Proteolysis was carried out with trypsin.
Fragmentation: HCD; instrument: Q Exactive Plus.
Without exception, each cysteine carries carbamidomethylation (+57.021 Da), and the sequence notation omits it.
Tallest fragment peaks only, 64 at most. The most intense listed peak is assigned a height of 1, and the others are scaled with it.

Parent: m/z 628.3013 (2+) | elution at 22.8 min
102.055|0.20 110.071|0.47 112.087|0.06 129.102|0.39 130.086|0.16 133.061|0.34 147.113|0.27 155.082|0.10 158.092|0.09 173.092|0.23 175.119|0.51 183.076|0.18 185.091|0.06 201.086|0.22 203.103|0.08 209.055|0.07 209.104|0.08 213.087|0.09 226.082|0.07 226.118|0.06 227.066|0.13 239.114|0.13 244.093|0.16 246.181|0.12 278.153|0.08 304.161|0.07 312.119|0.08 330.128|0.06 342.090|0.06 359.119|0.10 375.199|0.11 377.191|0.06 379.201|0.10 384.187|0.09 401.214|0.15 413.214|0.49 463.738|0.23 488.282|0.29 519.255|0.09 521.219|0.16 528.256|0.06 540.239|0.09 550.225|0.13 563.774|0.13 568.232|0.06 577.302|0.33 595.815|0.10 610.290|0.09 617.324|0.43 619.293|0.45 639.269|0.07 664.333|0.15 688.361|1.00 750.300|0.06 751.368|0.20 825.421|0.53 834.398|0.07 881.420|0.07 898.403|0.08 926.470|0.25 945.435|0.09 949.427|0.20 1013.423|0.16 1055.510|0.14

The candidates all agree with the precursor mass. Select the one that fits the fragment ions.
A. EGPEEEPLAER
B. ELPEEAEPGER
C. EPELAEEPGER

Answer: A
b and y ions matched: 5 for A, 3 for B and 3 for C.

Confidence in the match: 90%
Peak annotations: 102.055 is a1, 112.087 is immonium R-NH3, 158.092 is y1-NH3, 175.119 is y1, 304.161 is y2, 375.199 is y3, 413.214 is y7-H2O++, 488.282 is y4, 563.774 is y10++, 619.293 is p-H2O++, 750.300 is b7-H2O